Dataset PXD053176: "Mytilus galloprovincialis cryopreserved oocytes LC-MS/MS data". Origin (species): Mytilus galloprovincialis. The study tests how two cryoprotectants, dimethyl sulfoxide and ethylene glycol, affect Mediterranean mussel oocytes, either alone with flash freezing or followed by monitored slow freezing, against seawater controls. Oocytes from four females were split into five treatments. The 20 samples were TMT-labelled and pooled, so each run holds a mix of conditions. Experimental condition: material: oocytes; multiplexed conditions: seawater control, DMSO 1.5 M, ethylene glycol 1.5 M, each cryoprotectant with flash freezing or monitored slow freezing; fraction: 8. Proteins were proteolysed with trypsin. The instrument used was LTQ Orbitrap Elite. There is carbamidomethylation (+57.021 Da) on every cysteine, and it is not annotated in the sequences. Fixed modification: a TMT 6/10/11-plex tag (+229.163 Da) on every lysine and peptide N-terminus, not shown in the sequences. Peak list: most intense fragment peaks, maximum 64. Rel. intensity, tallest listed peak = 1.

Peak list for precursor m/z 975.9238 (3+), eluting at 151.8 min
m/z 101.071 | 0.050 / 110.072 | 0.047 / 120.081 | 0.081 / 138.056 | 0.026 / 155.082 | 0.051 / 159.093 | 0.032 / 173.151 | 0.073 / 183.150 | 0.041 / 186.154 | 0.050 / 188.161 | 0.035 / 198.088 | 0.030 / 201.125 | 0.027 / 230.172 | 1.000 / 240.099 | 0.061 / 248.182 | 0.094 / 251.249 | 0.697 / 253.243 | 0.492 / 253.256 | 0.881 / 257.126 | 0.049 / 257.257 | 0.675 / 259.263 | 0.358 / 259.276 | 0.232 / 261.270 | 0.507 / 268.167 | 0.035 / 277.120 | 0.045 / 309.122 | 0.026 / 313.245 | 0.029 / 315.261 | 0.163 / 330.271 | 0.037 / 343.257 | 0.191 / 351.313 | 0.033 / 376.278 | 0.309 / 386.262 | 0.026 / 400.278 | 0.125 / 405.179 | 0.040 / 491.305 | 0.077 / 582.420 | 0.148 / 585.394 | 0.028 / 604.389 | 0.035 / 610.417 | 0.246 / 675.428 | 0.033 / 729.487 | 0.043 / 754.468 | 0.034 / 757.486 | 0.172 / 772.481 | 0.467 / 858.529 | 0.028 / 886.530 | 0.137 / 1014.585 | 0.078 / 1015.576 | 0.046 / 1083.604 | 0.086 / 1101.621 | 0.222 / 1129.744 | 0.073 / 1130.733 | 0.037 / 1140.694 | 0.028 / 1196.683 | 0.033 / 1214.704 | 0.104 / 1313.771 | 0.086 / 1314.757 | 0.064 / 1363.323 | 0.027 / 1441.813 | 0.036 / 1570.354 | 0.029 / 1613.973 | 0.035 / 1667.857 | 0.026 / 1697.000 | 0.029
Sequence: LGPIFEQSLVQQQVKPALDK
Confidence in the match: 0.99
Chemical formula: C126[13C]12H228N29[15N]3O36; Monoisotopic mass: 2924.7308 Da; Precursor error: +6.4 ppm; Cleavages seen: 15 of 19; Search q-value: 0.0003; Protein: Serine/threonine-protein phosphatase 2A regulatory subunit A (MGAL_10B028679, A0A8B6HB25); Neutral mass: 2924.750 Da; Order not fixed by the main ion series: P3-I4, Q11-V14
Ions assigned: [(230.172, "cleaved tag"), (772.481, "y5"), (376.278, "y1"), (610.417, "b4"), (1101.621, "b8"), (343.257, "b1"), (757.486, "b5"), (315.261, "a1"), (582.420, "a4"), (886.530, "b6"), (400.278, "b2"), (1214.704, "b9"), (1083.604, "b8-H2O"), (1313.771, "b10"), (120.081, "Imm-F"), (1014.585, "b7"), (491.305, "y2"), (1129.744, "y6"), (101.071, "Imm-Q"), (729.487, "a5"), (405.179, "int. FEQ"), (268.167, "int. GPI"), (604.389, "y3"), (754.468, "y5-H2O"), (675.428, "y4"), (585.394, "int. QVK"), (858.529, "a6")]